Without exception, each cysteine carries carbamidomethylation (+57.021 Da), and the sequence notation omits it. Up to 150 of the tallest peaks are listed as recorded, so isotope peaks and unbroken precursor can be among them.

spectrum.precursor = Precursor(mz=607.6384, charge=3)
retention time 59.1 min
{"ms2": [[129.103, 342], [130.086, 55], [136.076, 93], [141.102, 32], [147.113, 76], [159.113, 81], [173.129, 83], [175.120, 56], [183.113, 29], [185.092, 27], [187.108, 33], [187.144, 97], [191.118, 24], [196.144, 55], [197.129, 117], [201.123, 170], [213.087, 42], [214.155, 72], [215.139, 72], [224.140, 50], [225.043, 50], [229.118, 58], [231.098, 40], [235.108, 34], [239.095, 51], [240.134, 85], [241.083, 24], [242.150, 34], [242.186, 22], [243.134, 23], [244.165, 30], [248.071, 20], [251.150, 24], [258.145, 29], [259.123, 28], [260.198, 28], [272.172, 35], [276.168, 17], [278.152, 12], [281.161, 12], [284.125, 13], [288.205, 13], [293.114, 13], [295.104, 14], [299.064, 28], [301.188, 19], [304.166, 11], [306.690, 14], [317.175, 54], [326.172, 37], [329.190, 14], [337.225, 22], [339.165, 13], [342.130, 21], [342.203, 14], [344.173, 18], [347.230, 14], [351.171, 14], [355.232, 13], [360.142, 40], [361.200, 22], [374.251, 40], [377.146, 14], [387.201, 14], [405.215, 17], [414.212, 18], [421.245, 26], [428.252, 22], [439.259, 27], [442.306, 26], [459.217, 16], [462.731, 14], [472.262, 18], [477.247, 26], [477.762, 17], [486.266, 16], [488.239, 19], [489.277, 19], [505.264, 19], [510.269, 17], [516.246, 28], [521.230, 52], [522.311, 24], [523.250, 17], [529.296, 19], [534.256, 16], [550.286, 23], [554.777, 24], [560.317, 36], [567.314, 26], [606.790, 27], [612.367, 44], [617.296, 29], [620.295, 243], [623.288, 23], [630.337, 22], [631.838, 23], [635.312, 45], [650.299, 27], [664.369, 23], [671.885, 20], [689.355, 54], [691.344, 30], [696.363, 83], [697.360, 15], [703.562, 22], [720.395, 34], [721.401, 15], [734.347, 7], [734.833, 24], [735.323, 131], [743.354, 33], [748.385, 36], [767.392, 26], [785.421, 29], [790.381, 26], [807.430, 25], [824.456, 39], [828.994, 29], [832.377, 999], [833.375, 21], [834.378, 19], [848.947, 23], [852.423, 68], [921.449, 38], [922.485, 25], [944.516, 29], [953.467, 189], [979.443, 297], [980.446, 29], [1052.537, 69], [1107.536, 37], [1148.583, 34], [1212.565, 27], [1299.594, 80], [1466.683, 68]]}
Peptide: QLLTEEKFPDVCWR (0.99)
Mods: only the fixed ones
Chemical formula: C82H125N21O24S
Share of listed intensity explained: 38%
Bond coverage: 10 of 13
Peaks accounted for:
175.120,y1
361.200,y2
521.230,y3
620.295,y4
735.323,y5
832.377,y6
979.443,y7
1107.536,y8
1466.683,y11
790.381,y12²⁺
242.150,b2
355.232,b3
344.173,y2-NH3
224.140,b2-H2O
337.225,b3-H2O
439.259,b4-NH3
567.314,b5-H2O
696.363,b6-H2O
824.456,b7-H2O
486.266,b8-H2O²⁺
214.155,a2
342.130,internal-TEE-H2O
360.142,internal-TEE
387.201,internal-EKF-H2O
405.215,internal-EKF
488.239,internal-TEEK
534.256,internal-EEKF
833.375,y6 iso1
834.378,y6 iso2
980.446,y7 iso1

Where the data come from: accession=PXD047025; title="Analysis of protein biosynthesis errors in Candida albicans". Biological source: Candida albicans. Digest: trypsin. What were the spectra measured on? Q Exactive.